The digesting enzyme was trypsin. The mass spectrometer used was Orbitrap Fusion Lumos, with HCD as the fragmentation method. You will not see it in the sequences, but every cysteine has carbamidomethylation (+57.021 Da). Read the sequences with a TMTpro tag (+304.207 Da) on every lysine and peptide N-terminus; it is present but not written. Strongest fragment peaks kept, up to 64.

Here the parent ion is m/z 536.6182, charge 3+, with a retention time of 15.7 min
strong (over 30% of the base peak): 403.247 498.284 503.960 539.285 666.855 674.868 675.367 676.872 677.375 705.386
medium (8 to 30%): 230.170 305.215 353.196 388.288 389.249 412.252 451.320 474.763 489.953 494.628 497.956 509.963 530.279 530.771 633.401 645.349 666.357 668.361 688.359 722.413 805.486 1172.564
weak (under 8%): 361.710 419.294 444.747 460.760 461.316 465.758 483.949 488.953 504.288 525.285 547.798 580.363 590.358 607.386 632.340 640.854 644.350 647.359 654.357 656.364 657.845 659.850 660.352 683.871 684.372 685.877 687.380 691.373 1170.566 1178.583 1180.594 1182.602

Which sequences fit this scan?
REDS[Phospho]REK - 99%

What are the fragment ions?
* 305.215 = intact tag
* 353.196 = b(3)++
* 403.247 = y(4)-H3PO4++
* 451.320 = y(1)
* 460.760 = y(5)-H3PO4++
* 461.316 = b(1)
* 465.758 = b(5)-H3PO4++
* 503.960 = precursor-H3PO4+++
* 525.285 = y(6)-H3PO4++
* 530.279 = b(6)-H3PO4++
* 580.363 = y(2)
* 590.358 = b(2)
* 687.380 = b(3)-H2O
* 688.359 = b(3)-NH3
* 705.386 = b(3)
* 805.486 = y(4)-H3PO4